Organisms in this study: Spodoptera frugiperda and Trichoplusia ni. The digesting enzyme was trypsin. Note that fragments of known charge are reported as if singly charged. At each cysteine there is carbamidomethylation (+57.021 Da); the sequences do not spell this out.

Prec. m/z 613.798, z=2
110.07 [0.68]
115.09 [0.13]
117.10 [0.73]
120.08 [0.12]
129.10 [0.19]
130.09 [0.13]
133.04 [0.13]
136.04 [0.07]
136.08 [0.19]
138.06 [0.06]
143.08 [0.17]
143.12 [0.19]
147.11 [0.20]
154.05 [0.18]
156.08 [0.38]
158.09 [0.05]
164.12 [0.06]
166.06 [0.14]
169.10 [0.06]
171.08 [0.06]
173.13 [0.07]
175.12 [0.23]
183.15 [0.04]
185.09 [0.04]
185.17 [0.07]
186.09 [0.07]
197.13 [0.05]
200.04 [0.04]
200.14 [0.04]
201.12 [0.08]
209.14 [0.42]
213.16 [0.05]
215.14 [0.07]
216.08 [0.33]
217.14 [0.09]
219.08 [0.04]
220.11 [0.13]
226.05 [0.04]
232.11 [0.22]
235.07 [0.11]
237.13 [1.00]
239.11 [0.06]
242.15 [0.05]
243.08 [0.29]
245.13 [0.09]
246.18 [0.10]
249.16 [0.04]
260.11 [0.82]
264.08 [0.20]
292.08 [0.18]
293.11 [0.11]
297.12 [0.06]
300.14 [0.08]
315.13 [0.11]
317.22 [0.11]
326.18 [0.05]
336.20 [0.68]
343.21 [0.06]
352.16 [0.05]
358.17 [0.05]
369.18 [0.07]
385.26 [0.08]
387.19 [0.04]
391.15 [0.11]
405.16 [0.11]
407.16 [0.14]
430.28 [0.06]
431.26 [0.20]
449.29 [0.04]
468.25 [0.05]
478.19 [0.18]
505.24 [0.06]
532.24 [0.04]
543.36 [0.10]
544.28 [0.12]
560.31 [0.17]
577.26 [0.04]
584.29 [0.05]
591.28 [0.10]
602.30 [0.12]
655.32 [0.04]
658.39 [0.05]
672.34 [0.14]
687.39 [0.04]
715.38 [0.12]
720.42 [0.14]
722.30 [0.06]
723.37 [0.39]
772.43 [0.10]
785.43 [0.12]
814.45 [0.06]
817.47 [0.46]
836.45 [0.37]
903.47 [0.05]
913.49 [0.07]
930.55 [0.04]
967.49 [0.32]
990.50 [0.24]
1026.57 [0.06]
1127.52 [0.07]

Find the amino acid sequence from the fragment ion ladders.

Neutral mass 1225.581 Da (precursor m/z 613.798, 2+).

y ladder (C-terminus first), start = water + proton (19.018):
y1 147.11: +128.09 = K
y2 246.18: +99.07 = V
y3 317.22: +71.04 = A
y4 431.26: +114.04 = N
y5 560.31: +129.05 = E
y6 723.37: +163.06 = Y
y7 836.45: +113.08 = L/I
y8 967.49: +131.04 = M
y9 1127.52: +160.03 = C(+57.02)
Subtracting the last y ion from MH+: 99.07 = V

Stepping through the b ions from the N-terminus, beginning from a proton (1.007):
b2 260.11: +259.10 = tentatively C(+57.02) + V, or M + Q, order unknown
b3 391.15: +131.04 = M

The peptide in the match is VCMLYENAVK, at 1225.584 Da by calculation. The masses do not tell L from I, so that choice is not read from the ladders.

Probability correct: 99%
Labelled peaks:
y1-H2O	129.10
y1-NH3	130.09
imm(C(cam))	133.04
imm(Y)	136.08
y1	147.11
a2	232.11
y2	246.18
b2	260.11
int. ENA-H2O	297.12
int. ENA	315.13
y3	317.22
b3	391.15
int. CML	405.16
int. YEN	407.16
y4	431.26
int. YENA	478.19
y5	560.31
y6	723.37
y7	836.45
y8	967.49
y9	1127.52